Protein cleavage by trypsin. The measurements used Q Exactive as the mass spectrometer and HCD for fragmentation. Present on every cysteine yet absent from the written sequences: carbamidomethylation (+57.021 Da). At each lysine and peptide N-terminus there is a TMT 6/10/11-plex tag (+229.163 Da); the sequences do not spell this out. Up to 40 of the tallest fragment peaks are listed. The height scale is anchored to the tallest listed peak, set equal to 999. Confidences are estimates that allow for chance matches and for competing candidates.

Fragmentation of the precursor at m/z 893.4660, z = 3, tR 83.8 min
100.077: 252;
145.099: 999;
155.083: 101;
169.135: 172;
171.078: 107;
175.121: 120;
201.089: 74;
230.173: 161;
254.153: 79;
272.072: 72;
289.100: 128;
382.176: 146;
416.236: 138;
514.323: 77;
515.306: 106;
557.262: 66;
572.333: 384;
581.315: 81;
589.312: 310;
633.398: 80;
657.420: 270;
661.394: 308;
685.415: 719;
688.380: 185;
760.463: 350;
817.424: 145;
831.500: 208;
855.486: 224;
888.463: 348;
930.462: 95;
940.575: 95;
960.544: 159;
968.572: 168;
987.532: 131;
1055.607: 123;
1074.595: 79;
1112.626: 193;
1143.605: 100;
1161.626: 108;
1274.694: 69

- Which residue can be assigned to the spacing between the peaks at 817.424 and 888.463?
  The step is 71.039; alanine (A) has residue mass 71.037 and matches it.

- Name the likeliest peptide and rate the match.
  LGNFVAENSLECQVAEVGTGAQR
Conf.: highly likely

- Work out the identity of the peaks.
  * 175.12 = y1
* 230.17 = whole tag
* 514.32 = b3
* 589.31 = y6
* 633.40 = a4
* 661.39 = b4
* 688.38 = y7
* 760.46 = b5
* 817.42 = y8
* 831.50 = b6
* 888.46 = y9
* 960.54 = b7
* 987.53 = y10
* 1074.60 = b8
* 1143.61 = b9-18
* 1161.63 = b9

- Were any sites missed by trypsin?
  No.